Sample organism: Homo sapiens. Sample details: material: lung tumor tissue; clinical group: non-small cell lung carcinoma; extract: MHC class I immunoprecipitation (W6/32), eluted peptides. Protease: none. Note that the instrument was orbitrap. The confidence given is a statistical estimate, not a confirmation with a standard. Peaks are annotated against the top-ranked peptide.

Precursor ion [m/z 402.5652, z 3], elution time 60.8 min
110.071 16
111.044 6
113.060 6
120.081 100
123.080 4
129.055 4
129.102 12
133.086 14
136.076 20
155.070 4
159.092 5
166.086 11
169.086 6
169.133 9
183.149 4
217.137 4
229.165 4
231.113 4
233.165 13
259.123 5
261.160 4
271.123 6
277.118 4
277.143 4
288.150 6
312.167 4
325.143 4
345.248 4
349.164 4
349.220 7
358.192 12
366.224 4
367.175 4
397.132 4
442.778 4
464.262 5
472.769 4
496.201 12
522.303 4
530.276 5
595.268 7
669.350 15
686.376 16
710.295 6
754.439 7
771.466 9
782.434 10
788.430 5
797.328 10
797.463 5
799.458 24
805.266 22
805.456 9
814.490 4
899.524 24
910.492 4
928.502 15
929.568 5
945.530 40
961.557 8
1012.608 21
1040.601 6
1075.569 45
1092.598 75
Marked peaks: {"y1 +F": 166.086, "y6": 805.456, "y7 +R": 961.557, "y8 +M": 1092.598, "b6": 799.458, "b8 +LQ": 1040.601, "y2-NH3": 277.118, "y6-NH3": 788.430, "y7-NH3²⁺": 472.769, "y8-NH3": 1075.569, "b6-NH3": 782.434, "a2": 217.137, "a6": 771.466, "a8": 1012.608, "int MR": 288.150, "int MRIE": 530.276, "imm. F": 120.081}
Best hit: LMRIERLQF
Certainty: high
Could also be: n/a
PTMs: none
Chemical formula: C54H92N16O13S
Theoretical neutral mass: 1204.6750 Da
Mass error: -1.1 ppm
Explained intensity: 46%
Bond coverage: 5 of 8
Order not shown by the fragments: I4-R6, L7-Q8